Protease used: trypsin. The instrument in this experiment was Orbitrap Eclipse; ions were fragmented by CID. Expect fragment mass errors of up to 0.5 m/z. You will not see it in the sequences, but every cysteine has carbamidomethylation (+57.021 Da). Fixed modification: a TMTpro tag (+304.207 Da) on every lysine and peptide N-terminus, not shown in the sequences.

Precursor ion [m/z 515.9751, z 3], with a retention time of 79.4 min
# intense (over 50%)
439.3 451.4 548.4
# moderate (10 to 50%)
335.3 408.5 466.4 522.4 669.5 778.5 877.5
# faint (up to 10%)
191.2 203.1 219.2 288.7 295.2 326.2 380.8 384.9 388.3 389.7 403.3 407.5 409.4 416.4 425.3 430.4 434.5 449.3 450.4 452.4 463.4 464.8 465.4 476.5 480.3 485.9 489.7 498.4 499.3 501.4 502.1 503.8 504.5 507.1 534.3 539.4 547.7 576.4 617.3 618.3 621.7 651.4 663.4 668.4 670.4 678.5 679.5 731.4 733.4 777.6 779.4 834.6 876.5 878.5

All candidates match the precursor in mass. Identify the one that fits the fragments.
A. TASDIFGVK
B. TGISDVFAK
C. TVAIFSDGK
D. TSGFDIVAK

TGISDVFAK, labeled B. The b and y ions that match come to 3 for A, 11 for B, 3 for C and 5 for D.

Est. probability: 99%
Peak assignments: {"335.3": "y3 2+", "380.8": "b5-H2O 2+", "389.7": "b5 2+", "439.3": "b6 2+", "451.4": "y1", "452.4": "y1 isotope", "463.4": "b2", "522.4": "y2", "548.4": "a3 or b8 2+", "576.4": "b3", "651.4": "y3-H2O", "669.5": "y3", "670.4": "y3 isotope", "778.5": "b5", "779.4": "b5 isotope", "877.5": "b6", "878.5": "b6 isotope"}